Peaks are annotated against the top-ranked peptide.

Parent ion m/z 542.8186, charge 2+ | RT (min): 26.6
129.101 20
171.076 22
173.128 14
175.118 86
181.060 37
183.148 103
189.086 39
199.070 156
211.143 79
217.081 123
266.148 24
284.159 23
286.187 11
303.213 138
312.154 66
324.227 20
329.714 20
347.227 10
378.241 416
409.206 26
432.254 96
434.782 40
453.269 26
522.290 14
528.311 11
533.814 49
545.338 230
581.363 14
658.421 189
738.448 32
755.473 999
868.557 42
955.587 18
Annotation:
175.118	y1 +R
303.213	y2 +K
432.254	y3 +E
545.338	y4 +I
658.421	y5 +L
329.714	y5++
755.473	y6 +P
378.241	y6++
868.557	y7 +L
434.782	y7++
955.587	y8 +S
217.081	b2 +ES
286.187	y2-NH3
528.311	y4-NH3
738.448	y6-NH3
199.070	b2-H2O
312.154	b3-H2O
409.206	b4-H2O
522.290	b5-H2O
189.086	a2
533.814	prec-H2O++
183.148	int(LP-CO)
211.143	int(LP)
324.227	int(LPL)
453.269	int(PLIE)
581.363	int(PLIEK)
Candidate sequences:
1) ESLPLIEKR (99%)
Modifications: none
Molecular formula: C48H85N13O15
Calculated mass: 1083.6288 Da
Mass error: -5.7 ppm
Intensity explained: 95%
Bonds covered: 8 of 8
Protein's organism: Flavobacterium johnsoniae
Residues the ladder does not order: none

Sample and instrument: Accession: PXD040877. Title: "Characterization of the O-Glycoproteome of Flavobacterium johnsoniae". Sample origin: Flavobacterium johnsoniae UW101. The sample: strain: UW101; material: soluble fraction; extract: SDS-PAGE gel bands, trypsin digest. The proteins were cleaved with trypsin. The instrument used was Orbitrap Fusion Lumos.